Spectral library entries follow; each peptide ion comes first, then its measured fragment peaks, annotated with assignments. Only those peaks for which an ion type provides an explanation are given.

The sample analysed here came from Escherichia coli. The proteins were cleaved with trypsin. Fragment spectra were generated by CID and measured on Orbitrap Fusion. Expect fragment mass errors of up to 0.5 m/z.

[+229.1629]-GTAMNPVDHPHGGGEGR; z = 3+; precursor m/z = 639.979
232.11	20	y2
335.37	8	y7++
340.35	22	y10+++
384.01	13	y8++
452.51	19	y9++
459.28	7	b3
475.27	5	y5
532.23	27	y6
533.30	10	y6 13C
563.00	21	b15+++
576.74	25	b9++
590.32	11	b4
591.32	3	b4 13C
608.03	25	y12++
625.18	4	b10++
634.21	19	p-H2O+++
669.30	26	y7
670.30	13	y7 13C
694.17	15	b11++
704.37	49	b5
705.34	23	b5 13C
766.36	89	y8
767.36	48	y8 13C
835.34	18	b15-NH3++ or b15-H2O++
844.30	100	b15++
872.29	13	b16++
900.50	14	b7
901.50	8	b7 13C
903.36	14	y9
1015.50	74	b8
1016.50	49	b8 13C
1018.37	15	y10
1019.37	10	y10 13C
1135.53	3	b9-NH3
1152.49	15	b9
1153.53	12	b9 13C
How sure: secure, 99%

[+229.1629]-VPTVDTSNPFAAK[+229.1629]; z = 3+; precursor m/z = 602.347
376.21	75	y1
377.14	12	y1 13C
381.84	100	y5++
421.82	16	b6++
438.79	16	y6++
447.30	67	y2
456.32	12	b7-H2O++
518.28	49	y3
570.54	33	b9++
590.07	30	y9++
596.44	31	p-H2O+++
679.91	64	b11++
715.37	47	b12++
741.43	11	b5
762.39	48	y5
763.45	10	y5 13C
842.35	10	b6
1043.53	55	b8
1044.70	26	b8 13C
How sure: secure, 99%